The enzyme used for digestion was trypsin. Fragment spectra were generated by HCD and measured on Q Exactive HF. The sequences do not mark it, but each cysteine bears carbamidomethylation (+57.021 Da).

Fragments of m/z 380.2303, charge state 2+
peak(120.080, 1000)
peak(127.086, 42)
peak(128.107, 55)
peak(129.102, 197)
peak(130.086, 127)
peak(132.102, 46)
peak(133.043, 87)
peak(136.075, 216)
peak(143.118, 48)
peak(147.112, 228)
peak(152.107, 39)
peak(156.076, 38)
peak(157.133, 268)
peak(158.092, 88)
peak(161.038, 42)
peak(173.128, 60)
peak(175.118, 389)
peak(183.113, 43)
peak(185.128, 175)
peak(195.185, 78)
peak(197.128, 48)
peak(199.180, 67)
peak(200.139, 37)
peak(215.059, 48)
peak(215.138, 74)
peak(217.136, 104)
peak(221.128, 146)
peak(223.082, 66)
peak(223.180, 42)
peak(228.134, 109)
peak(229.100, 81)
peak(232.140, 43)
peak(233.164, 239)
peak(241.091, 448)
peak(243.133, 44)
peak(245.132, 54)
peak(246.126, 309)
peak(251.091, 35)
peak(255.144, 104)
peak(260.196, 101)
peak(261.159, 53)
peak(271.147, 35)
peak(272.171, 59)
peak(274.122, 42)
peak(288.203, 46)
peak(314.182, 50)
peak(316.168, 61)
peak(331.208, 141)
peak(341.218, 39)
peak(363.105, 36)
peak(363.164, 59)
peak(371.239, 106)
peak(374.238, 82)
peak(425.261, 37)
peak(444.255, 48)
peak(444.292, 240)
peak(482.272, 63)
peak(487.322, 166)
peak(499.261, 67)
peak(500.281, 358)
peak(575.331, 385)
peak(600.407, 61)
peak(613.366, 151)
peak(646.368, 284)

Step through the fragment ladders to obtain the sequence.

At charge 2+, a precursor m/z of 380.2303 gives a neutral mass of 758.446 Da.

y series | from C-terminus | start H2O + H+ (19.018):
y1 175.118: +156.100 = R
y2 232.140: +57.022 = G
y3 331.208: +99.068 = V
y4 444.292: +113.084 = L/I
y5 575.331: +131.039 = M
y6 646.368: +71.037 = A
What remains between the final y ion and the whole peptide (MH+)? 113.09 = L/I

b series, reading in from the N-terminus, initial value a proton (1.007):
b2 185.128: +184.121 = a gap consistent with A + L/I
b3 316.168: +131.040 = M

The assignment is LAMLVGR, and calculation gives its mass as 758.447 Da. These steps cannot tell L from I.

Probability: 99%
Assigned peaks: 157.133: a2, 158.092: y1-NH3, 175.118: y1, 185.128: b2, 232.140: y2, 314.182: y3-NH3, 316.168: b3, 331.208: y3, 444.292: y4, 575.331: y5, 646.368: y6